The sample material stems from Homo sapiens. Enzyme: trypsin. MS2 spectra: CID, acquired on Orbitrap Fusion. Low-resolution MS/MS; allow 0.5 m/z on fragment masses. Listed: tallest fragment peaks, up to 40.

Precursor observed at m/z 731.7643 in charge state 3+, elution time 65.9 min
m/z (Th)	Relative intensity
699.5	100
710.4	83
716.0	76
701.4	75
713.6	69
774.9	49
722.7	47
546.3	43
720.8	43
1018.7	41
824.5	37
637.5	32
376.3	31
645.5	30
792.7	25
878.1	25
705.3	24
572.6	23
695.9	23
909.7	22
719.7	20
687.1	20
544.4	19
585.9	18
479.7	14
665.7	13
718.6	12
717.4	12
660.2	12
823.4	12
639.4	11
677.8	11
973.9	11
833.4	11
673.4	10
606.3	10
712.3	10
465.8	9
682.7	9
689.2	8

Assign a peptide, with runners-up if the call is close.
- (+229.16)-K(+229.16)LEEEGEQFVK(+42.01)K(+229.16)	99%

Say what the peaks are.
y1+ (376.3), b5++ (544.4), y2+ (546.3), b7++ (637.5), y3+ (645.5), b2-H2O+ or y9++ (682.7), b8++ (701.4), b9++ (774.9), y4+ (792.7), b10++ (824.5), b11++ (909.7)

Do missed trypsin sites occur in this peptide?
1 left uncut: after K1.

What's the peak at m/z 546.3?
That peak, m/z 546.3, is y2+: the last 2 residues (KK), charge 1+.

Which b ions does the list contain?
b5, b7, b8, b9, b10 and b11.